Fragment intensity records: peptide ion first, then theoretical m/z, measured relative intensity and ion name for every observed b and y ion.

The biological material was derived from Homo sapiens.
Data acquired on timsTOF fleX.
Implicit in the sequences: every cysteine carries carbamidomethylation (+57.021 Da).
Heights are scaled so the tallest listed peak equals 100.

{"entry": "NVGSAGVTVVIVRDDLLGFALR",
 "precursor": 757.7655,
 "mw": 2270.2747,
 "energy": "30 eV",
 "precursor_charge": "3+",
 "mzs": [358.172, 486.231, 585.299, 686.347, 922.044, 957.562, 1001.078, 1029.589, 1079.123],
 "intensities": [100.0, 39.3, 36.9, 54.8, 70.2, 69.0, 64.3, 65.5, 78.6],
 "ann": ["b4", "b6", "b7", "b8", "y17^2", "y18^2", "y19^2", "y20^2", "y21^2"]}

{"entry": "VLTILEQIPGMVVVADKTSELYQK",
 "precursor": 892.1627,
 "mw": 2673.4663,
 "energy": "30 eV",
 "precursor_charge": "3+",
 "mzs": [314.207, 427.292, 540.376, 669.418, 868.441, 882.964, 910.561, 939.506, 1003.535, 1068.056, 1124.598, 1231.664, 1667.867],
 "intensities": [74.5, 31.1, 80.0, 77.8, 38.9, 75.5, 51.1, 91.1, 77.8, 100.0, 68.9, 25.6, 10.0],
 "ann": ["b3", "b4", "b5", "b6", "y7", "y16^2", "b8", "y17^2", "y18^2", "y19^2", "y20^2", "y22^2", "y15"]}

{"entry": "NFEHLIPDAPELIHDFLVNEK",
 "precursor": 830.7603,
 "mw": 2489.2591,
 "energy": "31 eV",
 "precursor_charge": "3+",
 "mzs": [501.256, 528.220, 641.304, 688.846, 754.388, 864.446, 1001.507, 1114.589],
 "intensities": [90.3, 52.7, 55.9, 100.0, 32.3, 60.2, 20.4, 47.3],
 "ann": ["y8^2", "b4", "b5", "b12^2", "b6", "y7", "y8", "y9"]}

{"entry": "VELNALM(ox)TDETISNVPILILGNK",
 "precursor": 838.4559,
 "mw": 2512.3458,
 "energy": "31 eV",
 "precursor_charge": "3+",
 "mzs": [431.261, 434.287, 456.245, 527.282, 640.366, 770.513, 787.402, 867.566, 966.635, 1167.710, 1233.567, 1547.726],
 "intensities": [56.6, 42.6, 9.3, 53.5, 53.5, 17.1, 30.2, 100.0, 21.7, 29.5, 76.0, 31.0],
 "ann": ["y4", "y8^2", "b4", "b5", "b6", "y7", "b7", "y8", "y9", "y11", "b11", "b14"]}

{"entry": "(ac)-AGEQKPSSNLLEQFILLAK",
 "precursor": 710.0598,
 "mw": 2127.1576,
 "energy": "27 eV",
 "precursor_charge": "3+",
 "mzs": [331.234, 444.318, 471.220, 481.289, 527.762, 537.832, 556.273, 557.402, 584.304, 594.374, 648.825, 704.471, 712.854, 786.389, 786.953, 827.389, 832.529, 842.931, 851.001, 915.030, 941.432, 961.572, 1008.062, 1054.516, 1074.656, 1167.600, 1187.740, 1296.643],
 "intensities": [42.1, 46.9, 42.1, 43.5, 53.8, 100.0, 39.3, 27.6, 68.9, 34.5, 57.9, 13.8, 44.8, 62.1, 51.0, 36.5, 39.3, 49.7, 33.1, 52.4, 17.2, 29.7, 47.6, 39.3, 39.3, 6.2, 30.3, 45.5],
 "ann": ["y3", "y4", "b9^2", "y8^2", "b10^2", "y9^2", "b5", "y5", "b11^2", "y10^2", "b12^2", "y6", "b13^2", "b14^2", "y14^2", "b8", "y7", "b15^2", "y15^2", "y16^2", "b9", "y8", "y18^2", "b10", "y9", "b11", "y10", "b12"]}

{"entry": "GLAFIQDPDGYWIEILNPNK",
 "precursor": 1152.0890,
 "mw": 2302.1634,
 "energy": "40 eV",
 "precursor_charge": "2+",
 "mzs": [358.208, 389.218, 472.251, 585.336, 630.361, 745.388, 827.462, 940.546, 957.468, 1126.625, 1558.790],
 "intensities": [74.2, 100.0, 67.0, 55.7, 84.5, 35.1, 49.5, 50.5, 29.9, 36.1, 9.3],
 "ann": ["y3", "b4", "y4", "y5", "b6", "b7", "y7", "y8", "b9", "y9", "y13"]}

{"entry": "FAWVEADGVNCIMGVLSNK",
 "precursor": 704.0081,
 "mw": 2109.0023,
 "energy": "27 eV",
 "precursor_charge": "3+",
 "mzs": [348.188, 405.192, 461.272, 504.261, 560.340, 568.284, 617.362, 633.303, 704.340, 748.402, 876.389, 975.457, 1089.500, 1135.560, 1249.531, 1362.615],
 "intensities": [45.8, 28.3, 25.8, 100.0, 36.7, 76.7, 94.2, 30.0, 27.5, 96.7, 31.7, 44.2, 22.5, 29.2, 61.7, 28.3],
 "ann": ["y3", "b3", "y4", "b4", "y5", "y10^2", "y6", "b5", "b6", "y7", "b8", "b9", "b10", "y10", "b11", "b12"]}

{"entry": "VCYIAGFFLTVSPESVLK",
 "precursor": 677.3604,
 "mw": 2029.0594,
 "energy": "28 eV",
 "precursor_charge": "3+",
 "mzs": [336.700, 423.170, 429.750, 446.297, 536.254, 536.816, 607.291, 672.393, 759.425, 804.456, 811.381, 858.493, 958.449, 959.541, 1071.533, 1072.625, 1219.693],
 "intensities": [100.0, 33.3, 46.4, 27.4, 30.3, 35.1, 31.5, 62.5, 87.5, 14.3, 12.5, 20.2, 44.7, 22.0, 14.3, 18.5, 31.0],
 "ann": ["y6^2", "b3", "y8^2", "y4", "b4", "y10^2", "b5", "y6", "y7", "y15^2", "b7", "y8", "b8", "y9", "b9", "y10", "y11"]}

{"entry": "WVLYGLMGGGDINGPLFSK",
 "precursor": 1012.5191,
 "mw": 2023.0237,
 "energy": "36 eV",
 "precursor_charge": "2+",
 "mzs": [562.302, 619.324, 648.372, 863.448, 920.470, 1104.568, 1161.590, 1292.630],
 "intensities": [30.1, 53.4, 78.1, 39.7, 27.4, 16.4, 100.0, 50.7],
 "ann": ["b4", "b5", "y6", "b7", "b8", "y11", "y12", "y13"]}

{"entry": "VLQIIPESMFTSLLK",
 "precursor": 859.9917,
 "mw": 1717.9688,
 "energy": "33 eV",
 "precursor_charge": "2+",
 "mzs": [213.160, 341.218, 454.302, 460.313, 567.386, 708.429, 839.470, 1152.597, 1265.681, 1378.765],
 "intensities": [13.0, 100.0, 24.9, 27.1, 93.8, 37.3, 34.5, 93.2, 26.6, 31.1],
 "ann": ["b2", "b3", "b4", "y4", "b5", "y6", "y7", "y10", "y11", "y12"]}

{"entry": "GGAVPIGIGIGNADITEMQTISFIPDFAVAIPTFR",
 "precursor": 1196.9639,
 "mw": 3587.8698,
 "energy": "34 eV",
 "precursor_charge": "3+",
 "mzs": [175.119, 423.235, 520.288, 633.372, 673.877, 803.477, 892.525, 1021.583, 1027.543, 1192.632, 1233.663, 1346.747, 1535.806],
 "intensities": [9.9, 9.9, 79.1, 52.7, 81.3, 100.0, 46.1, 75.8, 68.1, 65.9, 36.3, 48.3, 51.7],
 "ann": ["y1", "y3", "y4", "y5", "y12^2", "y7", "b11", "y9", "y18^2", "b14", "y11", "y12", "b17"]}